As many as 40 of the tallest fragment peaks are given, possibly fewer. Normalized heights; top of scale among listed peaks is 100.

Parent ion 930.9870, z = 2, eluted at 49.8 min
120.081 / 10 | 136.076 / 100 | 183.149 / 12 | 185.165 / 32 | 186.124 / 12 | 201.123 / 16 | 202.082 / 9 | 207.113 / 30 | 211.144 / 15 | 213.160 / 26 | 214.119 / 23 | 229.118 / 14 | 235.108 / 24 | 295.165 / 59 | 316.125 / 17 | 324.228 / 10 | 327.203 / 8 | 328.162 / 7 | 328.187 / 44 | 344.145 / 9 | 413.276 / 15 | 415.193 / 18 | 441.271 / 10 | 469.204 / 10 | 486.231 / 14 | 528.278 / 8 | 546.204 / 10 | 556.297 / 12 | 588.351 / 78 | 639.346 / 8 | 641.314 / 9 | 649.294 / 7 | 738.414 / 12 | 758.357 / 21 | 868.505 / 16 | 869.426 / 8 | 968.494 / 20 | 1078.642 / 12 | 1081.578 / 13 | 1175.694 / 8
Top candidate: LVDIDSDPIISNNVAYL
Assignment confidence: 99%
Lower-ranked matches: nothing close
Molecular formula: C83H133N19O29
Calculated mass: 1859.9517 Da
Error: +4.2 ppm
Intensity explained: 73%
Bond coverage: 8 of 16
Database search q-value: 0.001
Protein match: Outer membrane protein assembly factor BamB (bamB, Q5X521)
Protein positions: 236-252
Taxon: Legionella pneumophila
Observed mass: 1859.959 Da
Ion assignments: 295.165 [y2+]; 213.160 [b2+]; 328.187 [b3+]; 441.271 [b4+]; 556.297 [b5+]; 758.357 [b7+]; 968.494 [b9+]; 1081.578 [b10+]; 185.165 [a2+]; 413.276 [a4+]; 183.149 [internal PI-CO]; 186.124 [internal NV-CO]; 201.123 [internal IS]; 202.082 [internal SN]; 207.113 [internal AY-CO]; 211.144 [internal PI]; 214.119 [internal NV]; 229.118 [internal DI]; 235.108 [internal AY]; 316.125 [internal SNN]; 324.228 [internal PII]; 328.162 [internal NNV]; 344.145 [internal DID]; 415.193 [internal SNNV]; 639.346 [internal PIISNN]; 136.076 [imm. Y]

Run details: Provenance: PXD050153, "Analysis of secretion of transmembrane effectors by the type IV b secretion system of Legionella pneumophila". Organism: Legionella pneumophila. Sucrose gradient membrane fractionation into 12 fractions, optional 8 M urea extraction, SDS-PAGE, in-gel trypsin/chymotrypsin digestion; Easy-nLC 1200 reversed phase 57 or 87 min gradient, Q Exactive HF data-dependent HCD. Digest: trypsin. MS/MS fragmentation: HCD.